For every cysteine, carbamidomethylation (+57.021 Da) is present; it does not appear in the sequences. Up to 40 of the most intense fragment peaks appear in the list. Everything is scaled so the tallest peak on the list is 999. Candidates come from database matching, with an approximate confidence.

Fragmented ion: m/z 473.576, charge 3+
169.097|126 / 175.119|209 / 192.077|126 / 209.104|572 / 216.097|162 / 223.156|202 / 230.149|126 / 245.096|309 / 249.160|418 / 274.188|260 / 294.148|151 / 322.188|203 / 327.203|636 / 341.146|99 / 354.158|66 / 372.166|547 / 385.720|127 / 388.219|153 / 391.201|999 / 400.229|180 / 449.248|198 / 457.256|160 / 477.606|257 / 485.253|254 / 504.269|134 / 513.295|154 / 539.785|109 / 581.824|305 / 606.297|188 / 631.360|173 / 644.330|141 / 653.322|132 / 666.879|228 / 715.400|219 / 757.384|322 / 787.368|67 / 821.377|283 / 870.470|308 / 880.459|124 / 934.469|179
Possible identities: {"LYAHLSQSQPM(ox)K": "99%"}
Molecular formula: C62H99N17O19S
Calculated monoisotopic mass: 1417.7024 Da
Share of listed intensity explained: 51%
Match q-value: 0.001
Species: Salmo salar
Precursor neutral mass: 1417.706 Da
Annotated peaks: y3 (391.201) | y3-CH4SO (327.203) | internal YAH (372.166) | a2 (249.160) | y7-CH4SO (757.384) | y8-CH4SO (870.470) | y7 (821.377) | b4 (485.253) | internal AHL (322.188) | y5 (606.297) | y8 (934.469) | a4 (457.256) | y2 (294.148) | y11(2+) (653.322) | y2-CH4SO (230.149)

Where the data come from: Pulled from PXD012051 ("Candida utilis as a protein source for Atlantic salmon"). The origin of the sample is Salmo salar. Recorded for this sample: material: blood plasma. The digestion used trypsin. Spectra from Q Exactive.